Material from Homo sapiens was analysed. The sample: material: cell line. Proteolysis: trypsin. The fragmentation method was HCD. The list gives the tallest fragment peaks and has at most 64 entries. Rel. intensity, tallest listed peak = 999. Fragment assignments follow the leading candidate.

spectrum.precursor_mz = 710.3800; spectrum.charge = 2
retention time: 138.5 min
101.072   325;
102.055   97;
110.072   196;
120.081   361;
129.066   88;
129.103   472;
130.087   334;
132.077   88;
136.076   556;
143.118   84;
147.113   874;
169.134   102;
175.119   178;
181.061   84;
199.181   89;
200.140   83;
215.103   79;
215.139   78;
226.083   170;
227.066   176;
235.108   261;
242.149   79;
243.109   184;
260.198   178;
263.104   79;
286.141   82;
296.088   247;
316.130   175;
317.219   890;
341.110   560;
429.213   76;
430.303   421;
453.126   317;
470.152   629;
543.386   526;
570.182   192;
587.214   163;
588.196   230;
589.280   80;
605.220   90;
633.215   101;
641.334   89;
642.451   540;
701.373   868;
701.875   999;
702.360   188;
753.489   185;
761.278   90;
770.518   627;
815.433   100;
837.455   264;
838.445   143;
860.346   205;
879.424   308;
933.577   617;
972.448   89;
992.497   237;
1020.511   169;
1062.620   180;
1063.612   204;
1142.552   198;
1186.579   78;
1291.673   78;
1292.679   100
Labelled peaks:
y1 +K	147.113
y2 +I	260.198
y3 +G	317.219
y4 +L	430.303
y5 +L	543.386
y6 +V	642.451
y7 +Q	770.518
y8 +Y	933.577
y9 +E	1062.620
y1-H2O	129.103
y1-NH3	130.087
y7-NH3	753.489
b2-H2O	226.083
b2-NH3	227.066
b3-NH3	341.110
b4-NH3	470.152
b5-NH3	633.215
b6-NH3	761.278
b7-NH3	860.346
b8-H2O	972.448
b10-H2O	1142.552
a1	101.072
precursor-H2O(2+)	701.373
immonium E	102.055
immonium Y	136.076
precursor-H2O(2+) M+1	701.875
Peptide: QN[Deamidated]NEYQVLLGIK - 65% / QNN[Deamidated]EYQVLLGIK - 30%
Protein: Keratin, type I cytoskeletal 23 (KRT23, Q9C075) | Protein positions: 350-361 | Taxon: Homo sapiens | Observed mass: 1418.745 Da